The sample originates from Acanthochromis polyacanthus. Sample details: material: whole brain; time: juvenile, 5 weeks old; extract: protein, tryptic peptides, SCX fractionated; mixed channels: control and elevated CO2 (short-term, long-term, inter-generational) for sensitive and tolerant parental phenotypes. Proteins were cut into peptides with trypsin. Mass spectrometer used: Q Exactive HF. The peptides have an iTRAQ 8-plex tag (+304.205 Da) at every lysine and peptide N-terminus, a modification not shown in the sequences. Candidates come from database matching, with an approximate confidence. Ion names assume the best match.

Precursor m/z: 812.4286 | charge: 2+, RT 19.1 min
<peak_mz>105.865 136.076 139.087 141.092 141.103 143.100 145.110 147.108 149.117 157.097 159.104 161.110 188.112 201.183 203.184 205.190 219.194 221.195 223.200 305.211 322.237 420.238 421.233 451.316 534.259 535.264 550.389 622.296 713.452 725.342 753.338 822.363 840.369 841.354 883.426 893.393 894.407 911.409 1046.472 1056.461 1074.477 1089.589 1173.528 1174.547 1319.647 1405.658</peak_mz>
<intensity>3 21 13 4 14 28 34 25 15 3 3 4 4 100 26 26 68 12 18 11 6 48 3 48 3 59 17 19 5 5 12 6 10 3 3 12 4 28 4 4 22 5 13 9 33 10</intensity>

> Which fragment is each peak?
451.32 (y1); 550.39 (y2); 713.45 (y3); 1089.59 (y7); 420.24 (b1); 535.26 (b2); 622.30 (b3); 753.34 (b4); 840.37 (b5); 911.41 (b6); 1074.48 (b7); 1173.53 (b8); 822.36 (b5-H2O); 893.39 (b6-H2O); 1056.46 (b7-H2O); 725.34 (a4); 1046.47 (a7); 136.08 (imm. Y); 305.21 (cleaved tag)

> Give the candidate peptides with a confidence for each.
DDSMSAYVK [very high, 99%]

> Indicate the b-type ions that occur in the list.
b1, b2, b3, b4, b5, b6, b7 and b8.

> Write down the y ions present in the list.
y1, y2, y3 and y7.

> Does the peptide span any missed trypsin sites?
Zero missed sites.